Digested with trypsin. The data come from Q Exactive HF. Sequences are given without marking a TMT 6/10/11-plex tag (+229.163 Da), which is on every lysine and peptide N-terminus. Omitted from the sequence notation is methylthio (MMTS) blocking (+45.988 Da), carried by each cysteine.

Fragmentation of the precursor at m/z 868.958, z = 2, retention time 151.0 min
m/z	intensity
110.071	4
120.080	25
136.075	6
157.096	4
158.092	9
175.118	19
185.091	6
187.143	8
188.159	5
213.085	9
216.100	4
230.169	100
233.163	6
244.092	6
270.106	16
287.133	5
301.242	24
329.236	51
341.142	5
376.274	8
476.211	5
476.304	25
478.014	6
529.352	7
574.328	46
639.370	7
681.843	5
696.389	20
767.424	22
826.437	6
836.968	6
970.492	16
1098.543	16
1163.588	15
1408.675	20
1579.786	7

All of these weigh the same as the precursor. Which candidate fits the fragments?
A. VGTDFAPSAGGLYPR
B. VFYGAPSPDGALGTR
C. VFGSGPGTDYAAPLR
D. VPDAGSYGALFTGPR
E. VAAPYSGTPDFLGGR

B, peptide VFYGAPSPDGALGTR. Match counts for b and y ions: 3 for A, 11 for B, 4 for C, 3 for D and 3 for E.

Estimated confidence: high
Fragment ions: 120.08 -> imm F, 136.08 -> imm Y, 157.10 -> internal PS-CO, 158.09 -> y1-NH3, 175.12 -> y1, 185.09 -> internal PS, 213.09 -> internal PD, 230.17 -> tag ion, 244.09 -> internal DGA, 270.11 -> internal PDG, 301.24 -> a1, 329.24 -> b1, 341.14 -> internal PDGA, 476.30 -> b2, 574.33 -> y6, 639.37 -> b3, 696.39 -> b4, 767.42 -> b5, 970.49 -> y10, 1098.54 -> y12, 1163.59 -> b9, 1408.68 -> y14